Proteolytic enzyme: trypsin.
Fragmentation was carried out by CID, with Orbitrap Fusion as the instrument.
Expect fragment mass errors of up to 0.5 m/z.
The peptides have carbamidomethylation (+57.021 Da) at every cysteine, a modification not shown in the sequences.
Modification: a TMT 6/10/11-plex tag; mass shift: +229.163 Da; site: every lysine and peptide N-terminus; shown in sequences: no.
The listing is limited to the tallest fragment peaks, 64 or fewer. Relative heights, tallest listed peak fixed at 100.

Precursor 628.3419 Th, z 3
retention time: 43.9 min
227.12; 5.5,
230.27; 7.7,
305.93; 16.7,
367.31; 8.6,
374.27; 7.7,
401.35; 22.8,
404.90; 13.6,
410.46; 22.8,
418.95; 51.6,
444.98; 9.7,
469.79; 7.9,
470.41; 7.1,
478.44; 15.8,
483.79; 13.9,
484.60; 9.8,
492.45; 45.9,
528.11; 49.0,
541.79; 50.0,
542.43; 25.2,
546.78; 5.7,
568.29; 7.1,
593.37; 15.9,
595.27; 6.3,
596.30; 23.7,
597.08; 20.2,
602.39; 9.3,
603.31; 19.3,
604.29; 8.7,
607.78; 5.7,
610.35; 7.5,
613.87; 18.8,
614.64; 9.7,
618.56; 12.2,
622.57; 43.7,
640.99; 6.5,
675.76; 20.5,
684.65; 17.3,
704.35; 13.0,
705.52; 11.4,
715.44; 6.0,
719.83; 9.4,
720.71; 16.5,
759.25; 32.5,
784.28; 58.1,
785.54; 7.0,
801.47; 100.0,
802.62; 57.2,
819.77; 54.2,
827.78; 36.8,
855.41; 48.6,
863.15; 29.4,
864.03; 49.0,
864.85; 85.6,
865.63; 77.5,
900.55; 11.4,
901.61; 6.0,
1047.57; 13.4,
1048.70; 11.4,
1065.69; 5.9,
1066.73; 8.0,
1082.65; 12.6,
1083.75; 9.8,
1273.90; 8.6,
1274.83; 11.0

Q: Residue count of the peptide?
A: Peptide length = 15 residues.

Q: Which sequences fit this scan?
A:
- HSRPEFVPTSAQAAR: 99%

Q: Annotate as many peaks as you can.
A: 305.93 b3(2+), 367.31 b1, 401.35 y8(2+), 418.95 b5(2+), 492.45 b6(2+), 541.79 b7(2+), 546.78 b13(3+), 593.37 b3-17, 603.31 y6, 604.29 y6 isotope, 610.35 b3, 622.57 precursor-18(3+), 640.99 b9(2+), 684.65 b10(2+), 704.35 y7, 715.44 y13(2+), 719.83 b11(2+), 759.25 y14(2+), 784.28 b12(2+), 801.47 y8, 802.62 y8 isotope, 819.77 b13(2+), 855.41 b14(2+), 900.55 y9, 901.61 y9 isotope, 1047.57 y10, 1065.69 b7-17, 1082.65 b7, 1083.75 b7 isotope, 1273.90 y12

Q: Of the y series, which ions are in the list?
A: y6, y7, y8, y9, y10, y12, y13 and y14.

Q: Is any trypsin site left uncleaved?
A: Count: 0.

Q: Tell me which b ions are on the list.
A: b1, b3, b5, b6, b7, b9, b10, b11, b12, b13 and b14.